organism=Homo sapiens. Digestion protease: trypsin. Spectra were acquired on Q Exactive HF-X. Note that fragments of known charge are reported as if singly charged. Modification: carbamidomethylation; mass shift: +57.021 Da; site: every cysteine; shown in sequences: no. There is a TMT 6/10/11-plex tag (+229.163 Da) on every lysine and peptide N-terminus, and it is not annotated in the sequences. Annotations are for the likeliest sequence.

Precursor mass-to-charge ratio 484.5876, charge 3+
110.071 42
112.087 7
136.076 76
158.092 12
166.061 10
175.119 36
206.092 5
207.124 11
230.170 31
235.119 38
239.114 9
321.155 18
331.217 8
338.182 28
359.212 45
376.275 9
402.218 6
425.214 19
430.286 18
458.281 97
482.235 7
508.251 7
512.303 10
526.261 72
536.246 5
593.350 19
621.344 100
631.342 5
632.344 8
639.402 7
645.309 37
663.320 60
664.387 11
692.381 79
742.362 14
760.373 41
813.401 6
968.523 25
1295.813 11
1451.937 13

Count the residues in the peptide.
Residues: 10.

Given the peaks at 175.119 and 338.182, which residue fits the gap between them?
The residue matching the gap of 163.063 is tyrosine (Y), residue mass 163.063.

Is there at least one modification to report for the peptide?
No modifications to list.

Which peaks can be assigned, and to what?
175.119 y1 +R | 338.182 y2 +Y | 425.214 y3 +S | 526.261 y4 +T | 663.320 y5 +H | 760.373 y6 +P | 359.212 b1 +E | 458.281 b2 +V | 621.344 b3 +Y | 692.381 b4 +A | 158.092 y1-NH3 | 321.155 y2-NH3 | 508.251 y4-H2O | 645.309 y5-H2O | 742.362 y6-H2O | 813.401 y7-H2O | 331.217 a1 | 430.286 a2 | 593.350 a3 | 664.387 a4 | 207.124 internal-PH-CO | 235.119 internal-PH | 239.114 internal-HT | 110.071 immonium H | 112.087 immonium R-NH3 | 136.076 immonium Y | 230.170 intact tag

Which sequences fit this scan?
EVYAPHTSYR
Confidence: 99%
Competing matches: n/a

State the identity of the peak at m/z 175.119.
m/z 175.119 is due to y1, that is, the last residue (R), charge 1+.

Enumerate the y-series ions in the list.
y1, y2, y3, y4, y5 and y6.